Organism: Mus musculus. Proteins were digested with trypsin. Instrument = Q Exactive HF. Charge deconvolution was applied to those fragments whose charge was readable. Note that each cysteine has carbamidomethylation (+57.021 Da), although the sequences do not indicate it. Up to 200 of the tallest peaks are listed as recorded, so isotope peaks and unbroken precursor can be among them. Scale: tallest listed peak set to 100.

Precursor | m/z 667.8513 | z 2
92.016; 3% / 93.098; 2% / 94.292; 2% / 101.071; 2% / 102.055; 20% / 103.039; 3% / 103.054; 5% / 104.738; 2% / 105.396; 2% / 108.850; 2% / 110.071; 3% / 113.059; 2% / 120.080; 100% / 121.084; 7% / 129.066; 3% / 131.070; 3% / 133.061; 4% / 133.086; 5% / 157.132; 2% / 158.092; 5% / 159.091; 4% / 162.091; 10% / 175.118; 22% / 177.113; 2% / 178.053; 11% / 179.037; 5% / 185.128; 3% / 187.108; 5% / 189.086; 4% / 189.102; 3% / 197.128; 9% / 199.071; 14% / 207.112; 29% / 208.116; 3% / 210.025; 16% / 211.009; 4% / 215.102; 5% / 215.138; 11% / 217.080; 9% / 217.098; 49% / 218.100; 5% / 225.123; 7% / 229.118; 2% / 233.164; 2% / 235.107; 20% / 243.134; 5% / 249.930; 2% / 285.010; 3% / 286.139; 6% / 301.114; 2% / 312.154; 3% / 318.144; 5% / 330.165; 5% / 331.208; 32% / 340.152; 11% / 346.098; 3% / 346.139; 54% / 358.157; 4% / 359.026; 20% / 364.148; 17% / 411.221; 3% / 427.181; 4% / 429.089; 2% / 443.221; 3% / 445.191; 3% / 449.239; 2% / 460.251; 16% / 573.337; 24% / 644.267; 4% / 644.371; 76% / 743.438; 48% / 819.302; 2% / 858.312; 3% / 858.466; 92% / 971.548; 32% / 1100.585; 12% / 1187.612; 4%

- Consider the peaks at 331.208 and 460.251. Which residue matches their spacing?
  The gap is 129.043, which matches glutamate (E), residue mass 129.043.

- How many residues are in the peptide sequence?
  12 residues.

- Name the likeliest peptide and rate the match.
  FSEIDVALEGVR (0.99)

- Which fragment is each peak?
  120.080: Imm-F
858.466: y(8)
644.371: y(6)
346.139: b(3)-H2O
217.098: b(2)-H2O
743.438: y(7)
331.208: y(3)
971.548: y(9)
207.112: a(2)
573.337: y(5)
175.118: y(1)
102.055: Imm-E
235.107: b(2)
364.148: b(3)
460.251: y(4)
199.071: internal SE-H2O
1100.585: y(10)
340.152: internal EID-H2O
215.138: internal EI-CO
217.080: internal SE
121.084: Imm-F+i
225.123: internal EI-H2O
286.139: internal DVA
243.134: internal EI
158.092: y(1)-NH3
218.100: b(2)-H2O+i
330.165: internal SEI
187.108: internal DV-CO
215.102: internal DV
189.086: internal SE-CO
358.157: internal EID
445.191: internal SEID
312.154: internal SEI-H2O
443.221: y(4)-NH3
185.128: internal AL
208.116: a(2)+i
229.118: internal ID
157.132: internal AL-CO

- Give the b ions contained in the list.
  b2 and b3.

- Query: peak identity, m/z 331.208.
  The identity of the m/z 331.208 peak is y(3): the last 3 residues (GVR), charge 1+.

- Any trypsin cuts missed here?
  There are none.